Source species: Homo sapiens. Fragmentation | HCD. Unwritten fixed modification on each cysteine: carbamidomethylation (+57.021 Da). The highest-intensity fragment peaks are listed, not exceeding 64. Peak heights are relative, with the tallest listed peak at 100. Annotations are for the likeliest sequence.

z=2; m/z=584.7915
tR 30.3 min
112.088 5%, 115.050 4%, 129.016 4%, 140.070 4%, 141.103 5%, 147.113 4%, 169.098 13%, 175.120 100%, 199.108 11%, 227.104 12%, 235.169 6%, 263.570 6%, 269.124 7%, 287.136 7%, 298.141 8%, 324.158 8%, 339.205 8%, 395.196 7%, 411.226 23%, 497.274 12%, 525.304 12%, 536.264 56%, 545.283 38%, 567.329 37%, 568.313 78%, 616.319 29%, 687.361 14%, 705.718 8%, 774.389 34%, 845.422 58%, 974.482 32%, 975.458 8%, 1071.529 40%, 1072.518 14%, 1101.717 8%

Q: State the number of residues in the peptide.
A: 13 residues long.

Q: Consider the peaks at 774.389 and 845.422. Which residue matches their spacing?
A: The interval measures 71.033 and matches alanine (A), residue mass 71.037.

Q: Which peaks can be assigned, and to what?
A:
y1: 175.120
y6: 545.283
y7: 616.319
y8: 687.361
y9: 774.389
y10: 845.422
y11: 974.482
y12: 1071.529
y12++: 536.264
b3: 324.158
b4: 395.196
internal-GG: 115.050
internal-PE-CO: 199.108
internal-PE: 227.104
internal-SAAG: 287.136
internal-PEA: 298.141
imm. R-NH3: 112.088

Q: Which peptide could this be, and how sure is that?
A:
1. PPEASAAGGAQGR (prob. 0.99)

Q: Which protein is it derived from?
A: Photoreceptor-specific nuclear receptor (NR2E3, Q9Y5X4), residues 280 to 292.

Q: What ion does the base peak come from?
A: The peak at m/z 175.120 is assigned to y1, which represents the last residue (R), charge 1+.